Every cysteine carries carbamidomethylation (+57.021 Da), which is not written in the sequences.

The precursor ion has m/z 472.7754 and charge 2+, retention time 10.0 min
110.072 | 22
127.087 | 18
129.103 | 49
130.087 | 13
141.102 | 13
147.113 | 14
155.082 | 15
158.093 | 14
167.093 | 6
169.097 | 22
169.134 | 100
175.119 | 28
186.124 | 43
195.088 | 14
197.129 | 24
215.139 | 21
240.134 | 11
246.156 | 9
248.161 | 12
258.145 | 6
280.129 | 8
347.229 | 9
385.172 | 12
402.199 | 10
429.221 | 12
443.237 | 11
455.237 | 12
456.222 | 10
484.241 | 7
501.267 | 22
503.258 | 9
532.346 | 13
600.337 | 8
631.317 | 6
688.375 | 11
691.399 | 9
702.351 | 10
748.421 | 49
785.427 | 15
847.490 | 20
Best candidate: VPGKDTVTK (fairly confident)
PTMs: none | Molecular formula: C41H73N11O14 | Calculated mass: 943.5338 Da | Mass error: +2.5 ppm | Share of listed intensity explained: 42% | Cleavages seen: 5 of 8 | Protein match: Trifunctional enzyme subunit beta, mitochondrial (Hadhb, Q99JY0)
What each peak is:
ion	m/z
y1-18	129.103
y1-17	130.087
y1	147.113
a2	169.134
b2	197.129
b5-18^2	240.134
y2	248.161
y3	347.229
int. GKDT	402.199
y6	691.399
y7	748.421

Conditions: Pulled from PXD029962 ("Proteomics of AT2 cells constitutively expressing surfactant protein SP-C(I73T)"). organism=Mus musculus. Proteins were proteolysed with trypsin. MS instrument: Q Exactive HF | fragmentation: HCD.